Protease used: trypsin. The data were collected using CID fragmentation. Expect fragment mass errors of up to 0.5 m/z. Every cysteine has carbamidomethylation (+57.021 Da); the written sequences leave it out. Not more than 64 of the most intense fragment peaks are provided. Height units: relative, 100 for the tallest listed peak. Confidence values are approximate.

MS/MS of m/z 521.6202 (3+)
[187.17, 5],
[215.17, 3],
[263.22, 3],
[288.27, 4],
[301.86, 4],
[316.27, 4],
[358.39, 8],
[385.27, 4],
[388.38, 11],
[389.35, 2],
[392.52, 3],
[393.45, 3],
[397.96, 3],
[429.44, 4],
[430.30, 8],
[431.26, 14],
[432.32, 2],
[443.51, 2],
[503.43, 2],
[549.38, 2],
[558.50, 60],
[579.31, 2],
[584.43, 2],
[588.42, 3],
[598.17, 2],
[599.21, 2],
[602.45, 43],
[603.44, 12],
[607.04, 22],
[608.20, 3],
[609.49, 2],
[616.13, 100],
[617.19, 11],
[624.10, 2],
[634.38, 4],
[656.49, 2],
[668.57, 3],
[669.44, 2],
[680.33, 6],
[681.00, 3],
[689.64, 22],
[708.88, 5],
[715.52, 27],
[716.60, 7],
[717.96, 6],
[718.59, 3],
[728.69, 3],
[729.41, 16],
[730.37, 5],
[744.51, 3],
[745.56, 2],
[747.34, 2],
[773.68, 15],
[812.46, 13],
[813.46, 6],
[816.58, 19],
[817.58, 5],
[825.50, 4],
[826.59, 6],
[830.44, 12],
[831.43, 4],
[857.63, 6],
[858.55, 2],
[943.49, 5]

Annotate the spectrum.
388.38: y_3 +LKK
503.43: y_4 +D
602.45: y_5 +V
715.52: y_6 +I
358.39: y_6^2+
816.58: y_7 +T
558.50: y_10^2+ +ADI
616.13: y_11^2+ +D
689.64: y_12^2+ +F
717.96: y_13^2+ +G
634.38: b_6
747.34: b_7 +I
584.43: y_5-H2O
607.04: y_11-H2O^2+
430.30: b_4-H2O
431.26: b_4-NH3
729.41: b_7-H2O
830.44: b_8-H2O
389.35: y_3 isotope
432.32: b_4-NH3 isotope
603.44: y_5 isotope
716.60: y_6 isotope
817.58: y_7 isotope

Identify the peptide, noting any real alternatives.
* QGFDADITIVDLKK (almost certain, 99%)

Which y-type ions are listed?
y3, y4, y5, y6, y7, y10, y11, y12 and y13.

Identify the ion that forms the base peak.
The annotation at m/z 616.13 is y_11^2+, which stands for the last 11 residues (DADITIVDLKK), charge 2+.

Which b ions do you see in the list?
b6 and b7.